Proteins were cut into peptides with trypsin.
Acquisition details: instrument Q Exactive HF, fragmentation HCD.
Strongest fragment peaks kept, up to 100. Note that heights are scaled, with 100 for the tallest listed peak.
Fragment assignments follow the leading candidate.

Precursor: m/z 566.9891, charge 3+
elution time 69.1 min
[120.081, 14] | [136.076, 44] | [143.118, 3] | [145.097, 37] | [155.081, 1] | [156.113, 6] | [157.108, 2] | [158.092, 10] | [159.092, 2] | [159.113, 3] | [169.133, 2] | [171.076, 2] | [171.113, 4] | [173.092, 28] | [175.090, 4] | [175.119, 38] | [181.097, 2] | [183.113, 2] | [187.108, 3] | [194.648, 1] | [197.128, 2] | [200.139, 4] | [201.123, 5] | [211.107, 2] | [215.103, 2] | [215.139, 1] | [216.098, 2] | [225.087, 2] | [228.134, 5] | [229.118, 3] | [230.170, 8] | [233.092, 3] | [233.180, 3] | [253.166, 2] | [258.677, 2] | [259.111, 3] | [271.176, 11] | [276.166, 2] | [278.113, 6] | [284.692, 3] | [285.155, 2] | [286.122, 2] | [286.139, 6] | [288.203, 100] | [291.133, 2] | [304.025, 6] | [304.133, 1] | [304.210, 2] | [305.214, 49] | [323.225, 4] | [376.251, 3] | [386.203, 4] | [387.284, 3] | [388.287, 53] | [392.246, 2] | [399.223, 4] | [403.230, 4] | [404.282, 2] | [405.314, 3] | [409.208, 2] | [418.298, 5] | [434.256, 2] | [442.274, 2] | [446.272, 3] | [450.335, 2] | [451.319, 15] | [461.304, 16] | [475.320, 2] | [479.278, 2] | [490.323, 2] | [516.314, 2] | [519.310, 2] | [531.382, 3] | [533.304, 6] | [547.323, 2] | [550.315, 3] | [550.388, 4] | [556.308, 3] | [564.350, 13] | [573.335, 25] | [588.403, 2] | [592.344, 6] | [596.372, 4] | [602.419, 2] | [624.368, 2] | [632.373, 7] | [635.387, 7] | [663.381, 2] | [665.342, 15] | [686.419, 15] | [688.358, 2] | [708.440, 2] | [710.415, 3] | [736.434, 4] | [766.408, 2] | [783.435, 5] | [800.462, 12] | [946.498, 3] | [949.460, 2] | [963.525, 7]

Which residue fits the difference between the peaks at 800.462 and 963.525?
The distance between the peaks is 163.063, which fits the residue mass of tyrosine (Y), 163.063.

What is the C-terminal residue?
Arginine, i.e. R.

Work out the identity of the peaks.
y1 = 175.12 | y2 = 288.20 | y3 = 403.23 | y4 = 516.31 | y5 = 573.34 | y6 = 686.42 | y7 = 800.46 | y8 = 963.53 | y11^3+ = 533.30 | b2 = 173.09 | b3 = 304.13 | b4 = 736.43 | y1-18 = 157.11 | y1-17 = 158.09 | y2-17 = 271.18 | y3-17 = 386.20 | y5-17 = 556.31 | y7-17 = 783.44 | y8-17 = 946.50 | b2-18 = 155.08 | b3-18 = 286.12 | a2 = 145.10 | a4 = 708.44 | int. LG-28 = 143.12 | int. LG = 171.11 | int. NL-28 = 200.14 | int. LD-28 = 201.12 | int. NL = 228.13 | int. LD = 229.12 | int. YN = 278.11 | int. NLG = 285.16 | int. GLD = 286.14 | int. LGLD = 399.22 | int. MK[+304.2071] = 564.35 | int. K[+304.2071]Y = 596.37 | int. AMK[+304.2071] = 635.39 | int. K[+304.2071]YN = 710.42 | Y immonium = 136.08 | tag ion = 305.21

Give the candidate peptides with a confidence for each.
TAMK[+304.2071]YNLGLDLR (very strong, 99%)